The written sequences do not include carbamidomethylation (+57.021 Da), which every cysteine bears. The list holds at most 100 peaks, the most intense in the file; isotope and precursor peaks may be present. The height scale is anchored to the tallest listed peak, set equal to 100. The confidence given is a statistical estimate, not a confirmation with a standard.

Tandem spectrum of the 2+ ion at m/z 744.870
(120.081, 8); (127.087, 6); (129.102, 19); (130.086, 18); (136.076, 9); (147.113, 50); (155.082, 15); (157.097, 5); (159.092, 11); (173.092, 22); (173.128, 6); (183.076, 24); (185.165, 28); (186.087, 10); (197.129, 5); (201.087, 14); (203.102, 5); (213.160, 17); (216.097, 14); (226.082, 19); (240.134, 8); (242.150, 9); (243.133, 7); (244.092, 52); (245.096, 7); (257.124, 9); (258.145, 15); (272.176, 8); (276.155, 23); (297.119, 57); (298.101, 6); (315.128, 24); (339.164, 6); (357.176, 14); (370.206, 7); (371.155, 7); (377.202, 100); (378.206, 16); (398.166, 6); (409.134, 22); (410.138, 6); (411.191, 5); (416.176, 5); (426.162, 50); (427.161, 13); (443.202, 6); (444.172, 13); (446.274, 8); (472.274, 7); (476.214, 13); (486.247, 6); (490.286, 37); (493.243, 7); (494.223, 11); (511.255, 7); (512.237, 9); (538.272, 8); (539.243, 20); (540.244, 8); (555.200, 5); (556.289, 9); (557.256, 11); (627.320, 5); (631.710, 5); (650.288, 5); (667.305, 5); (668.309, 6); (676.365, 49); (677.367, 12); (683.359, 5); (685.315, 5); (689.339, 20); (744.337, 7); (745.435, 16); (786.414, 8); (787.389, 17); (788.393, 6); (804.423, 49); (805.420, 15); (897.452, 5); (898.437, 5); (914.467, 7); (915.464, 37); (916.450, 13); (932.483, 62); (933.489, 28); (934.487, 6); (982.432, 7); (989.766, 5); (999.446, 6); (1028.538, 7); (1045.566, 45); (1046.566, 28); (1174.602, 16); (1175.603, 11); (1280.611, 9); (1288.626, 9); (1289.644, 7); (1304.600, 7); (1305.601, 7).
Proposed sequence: EANELQQWITEK [almost certain]
Molecular formula: C65H101N17O23
Calculated monoisotopic mass: 1487.7256 Da
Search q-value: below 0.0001
Protein match: Spectrin alpha chain, non-erythrocytic 1 (Sptan1, P16546)
Location: 1099-1110
Order taken from the database: E1-A2
Ions assigned: 147.113 -> y1 +K; 276.155 -> y2 +E; 377.202 -> y3 +T; 490.286 -> y4 +I; 676.365 -> y5 +W; 804.423 -> y6 +Q; 932.483 -> y7 +Q; 1045.566 -> y8 +L; 1174.602 -> y9 +E; 201.087 -> b2 +EA; 315.128 -> b3 +N; 444.172 -> b4 +E; 557.256 -> b5 +L; 685.315 -> b6 +Q; 999.446 -> b8 +QW; 129.102 -> y1-H2O; 130.086 -> y1-NH3; 258.145 -> y2-H2O; 472.274 -> y4-H2O; 786.414 -> y6-H2O; 914.467 -> y7-H2O; 915.464 -> y7-NH3; 1028.538 -> y8-NH3; 183.076 -> b2-H2O; 297.119 -> b3-H2O; 298.101 -> b3-NH3; 426.162 -> b4-H2O; 539.243 -> b5-H2O; 667.305 -> b6-H2O; 982.432 -> b8-NH3; 173.092 -> a2; 416.176 -> a4; 186.087 -> int AN; 216.097 -> int NE-CO; 226.082 -> int NE-H2O; 242.150 -> int LQ; 243.133 -> int EL; 244.092 -> int NE; 257.124 -> int QQ; 339.164 -> int NEL-H2O; 357.176 -> int NEL; 370.206 -> int LQQ; 443.202 -> int QQW; 556.289 -> int LQQW; 159.092 -> imm(W); 245.096 -> int NE M+1; 378.206 -> y3 M+1; 427.161 -> b4-H2O M+1; 540.244 -> b5-H2O M+1; 677.367 -> y5 M+1; 805.420 -> y6 M+1; 933.489 -> y7 M+1; 934.487 -> y7 M+2; 1046.566 -> y8 M+1; 1175.603 -> y9 M+1

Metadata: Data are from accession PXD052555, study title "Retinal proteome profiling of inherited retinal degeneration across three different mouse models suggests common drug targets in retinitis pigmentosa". The analysed material came from Mus musculus. Recorded for this sample: material: retina; genotype: wild type; health: healthy; time: postnatal day 38; setting: dark rearing to postnatal day 28, then cyclic light rearing for 9 days; sex: female. Digestion: trypsin. Note that the data were acquired on Q Exactive with HCD fragmentation.